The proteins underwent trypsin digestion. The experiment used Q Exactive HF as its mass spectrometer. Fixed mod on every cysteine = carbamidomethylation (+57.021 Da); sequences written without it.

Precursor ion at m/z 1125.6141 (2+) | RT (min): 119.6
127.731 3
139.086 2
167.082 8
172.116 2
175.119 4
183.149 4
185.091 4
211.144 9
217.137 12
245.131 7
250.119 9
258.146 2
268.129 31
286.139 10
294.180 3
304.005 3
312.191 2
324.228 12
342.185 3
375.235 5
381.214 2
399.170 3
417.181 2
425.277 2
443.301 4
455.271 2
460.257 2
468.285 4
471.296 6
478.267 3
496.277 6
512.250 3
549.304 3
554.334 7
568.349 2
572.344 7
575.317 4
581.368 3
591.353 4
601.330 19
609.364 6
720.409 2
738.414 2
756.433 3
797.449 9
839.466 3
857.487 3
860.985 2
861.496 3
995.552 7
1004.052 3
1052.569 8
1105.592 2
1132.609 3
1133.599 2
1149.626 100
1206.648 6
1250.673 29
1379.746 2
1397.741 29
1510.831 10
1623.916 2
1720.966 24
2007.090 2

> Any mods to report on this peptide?
No, none.

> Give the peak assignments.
[(175.119, "y1 +R"), (375.235, "y3 +SL"), (601.330, "y5 +PE"), (797.449, "y7 +PV"), (995.552, "y9 +PT"), (1052.569, "y10 +G"), (1149.626, "y11 +P"), (575.317, "y11^2"), (1250.673, "y12 +T"), (1397.741, "y13 +F"), (1510.831, "y14 +L"), (1623.916, "y15 +L"), (1720.966, "y16 +P"), (860.985, "y16^2"), (245.131, "b2 +ML"), (342.185, "b3 +P"), (1132.609, "y11-NH3"), (512.250, "b5-H2O"), (217.137, "a2"), (167.082, "internal PS-H2O"), (183.149, "internal LP-CO"), (185.091, "internal PS"), (211.144, "internal LP"), (268.129, "internal PST-H2O"), (286.139, "internal PST"), (294.180, "internal PVP"), (312.191, "internal TPL"), (324.228, "internal PLL"), (425.277, "internal TPLL"), (471.296, "internal PLLF"), (496.277, "internal PSTPL"), (549.304, "internal PGPTPV"), (572.344, "internal PLLFT"), (609.364, "internal PSTPLL")]

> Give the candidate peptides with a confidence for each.
* MLPSTPLLFTPGPTPVPESLR (99%)

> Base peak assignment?
Ion y11 is the peak at m/z 1149.626: the last 11 residues (PGPTPVPESLR), charge 1+.

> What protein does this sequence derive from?
Aminotransferase (HCBAA847_2065, A0AAI8QHR0), residues 1 to 21.